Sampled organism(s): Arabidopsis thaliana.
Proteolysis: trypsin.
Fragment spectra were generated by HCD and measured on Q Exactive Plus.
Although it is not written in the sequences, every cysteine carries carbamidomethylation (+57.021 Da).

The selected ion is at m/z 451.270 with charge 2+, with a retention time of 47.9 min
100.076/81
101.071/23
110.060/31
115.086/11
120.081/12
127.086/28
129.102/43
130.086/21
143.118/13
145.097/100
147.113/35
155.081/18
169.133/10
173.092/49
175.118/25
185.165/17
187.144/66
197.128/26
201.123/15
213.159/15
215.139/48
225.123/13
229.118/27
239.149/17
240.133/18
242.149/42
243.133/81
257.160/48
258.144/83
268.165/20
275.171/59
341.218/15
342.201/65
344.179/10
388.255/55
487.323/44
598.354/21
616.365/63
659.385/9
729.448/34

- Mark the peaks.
  147.113: y1+ +K, 275.171: y2+ +Q, 388.255: y3+ +I, 487.323: y4+ +V, 616.365: y5+ +E, 729.448: y6+ +L, 173.092: b2+ +AT, 129.102: y1-H2O+, 130.086: y1-NH3+, 257.160: y2-H2O+, 258.144: y2-NH3+, 598.354: y5-H2O+, 155.081: b2-H2O+, 268.165: b3-H2O+, 145.097: a2+, 185.165: internal-VI-CO, 187.144: internal-TL-CO, 197.128: internal-TL-H2O, 201.123: internal-EV-CO, 213.159: internal-VI, 215.139: internal-TL, 225.123: internal-LE-H2O, 229.118: internal-EV, 242.149: internal-IQ, 243.133: internal-LE, 341.218: internal-VIQ, 342.201: internal-LEV, 344.179: internal-TLE, 101.071: immonium Q

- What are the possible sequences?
  * ATLEVIQK [very strong]

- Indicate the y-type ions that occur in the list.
  y1, y2, y3, y4, y5 and y6.

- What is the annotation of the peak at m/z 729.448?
  m/z: 729.448 | Ion: y6+ | Description: the last 6 residues (LEVIQK), charge 1+

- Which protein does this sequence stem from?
  Large ribosomal subunit protein eL24z (RPL24A, Q42347), residues 88 to 95; the same sequence is also encoded elsewhere (other genes: 3).